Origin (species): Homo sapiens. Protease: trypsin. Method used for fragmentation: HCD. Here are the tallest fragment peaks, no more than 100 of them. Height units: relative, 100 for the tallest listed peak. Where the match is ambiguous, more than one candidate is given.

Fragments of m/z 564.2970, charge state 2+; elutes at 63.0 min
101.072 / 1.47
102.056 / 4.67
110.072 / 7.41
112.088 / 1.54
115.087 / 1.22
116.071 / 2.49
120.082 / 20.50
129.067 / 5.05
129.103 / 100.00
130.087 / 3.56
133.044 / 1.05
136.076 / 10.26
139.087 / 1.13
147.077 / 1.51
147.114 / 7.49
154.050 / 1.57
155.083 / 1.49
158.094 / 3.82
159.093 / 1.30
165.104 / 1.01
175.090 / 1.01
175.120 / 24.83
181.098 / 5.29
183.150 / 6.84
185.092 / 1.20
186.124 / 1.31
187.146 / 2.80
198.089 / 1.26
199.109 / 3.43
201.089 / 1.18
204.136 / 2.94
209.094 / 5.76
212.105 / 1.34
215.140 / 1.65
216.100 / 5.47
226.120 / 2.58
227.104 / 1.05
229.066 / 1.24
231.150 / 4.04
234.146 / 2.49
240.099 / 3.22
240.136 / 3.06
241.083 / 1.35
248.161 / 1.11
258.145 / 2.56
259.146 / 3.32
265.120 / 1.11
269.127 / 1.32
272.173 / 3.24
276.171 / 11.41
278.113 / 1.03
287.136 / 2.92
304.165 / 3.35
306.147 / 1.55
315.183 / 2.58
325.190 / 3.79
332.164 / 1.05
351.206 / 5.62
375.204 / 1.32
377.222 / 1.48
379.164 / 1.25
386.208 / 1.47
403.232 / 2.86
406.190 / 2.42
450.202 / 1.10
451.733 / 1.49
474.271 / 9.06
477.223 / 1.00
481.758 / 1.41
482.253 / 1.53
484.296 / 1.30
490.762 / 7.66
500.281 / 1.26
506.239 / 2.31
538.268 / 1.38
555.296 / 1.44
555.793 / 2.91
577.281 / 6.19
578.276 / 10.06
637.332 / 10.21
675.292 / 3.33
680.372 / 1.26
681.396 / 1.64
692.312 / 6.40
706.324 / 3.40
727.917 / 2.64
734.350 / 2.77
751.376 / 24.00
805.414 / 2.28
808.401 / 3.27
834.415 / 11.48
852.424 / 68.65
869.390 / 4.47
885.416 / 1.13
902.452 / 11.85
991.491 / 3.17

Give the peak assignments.
175.120 y1+ +R, 304.165 y2+ +E, 403.232 y3+ +V, 474.271 y4+ +A, 637.332 y5+ +Y, 751.376 y6+ +N, 852.424 y7+ +T, 490.762 y8++ +K, 276.171 b2+ +FK, 377.222 b3+ +T, 158.094 y1-NH3+, 287.136 y2-NH3+, 386.208 y3-NH3+, 734.350 y6-NH3+, 834.415 y7-H2O+, 481.758 y8-H2O++, 482.253 y8-NH3++, 259.146 b2-NH3+, 555.296 parent-H2O++, 555.793 parent-NH3++, 198.089 int TN-H2O, 216.100 int TN, 278.113 int NY, 379.164 int TNY, 450.202 int TNYA, 102.056 immonium E, 112.088 immonium R-NH3, 120.082 immonium F, 136.076 immonium Y

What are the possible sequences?
FKTNYAVER - 99%

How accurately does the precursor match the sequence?
Theory gives m/z 564.2958; the error is then +2.1 ppm.

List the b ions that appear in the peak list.
b2 and b3.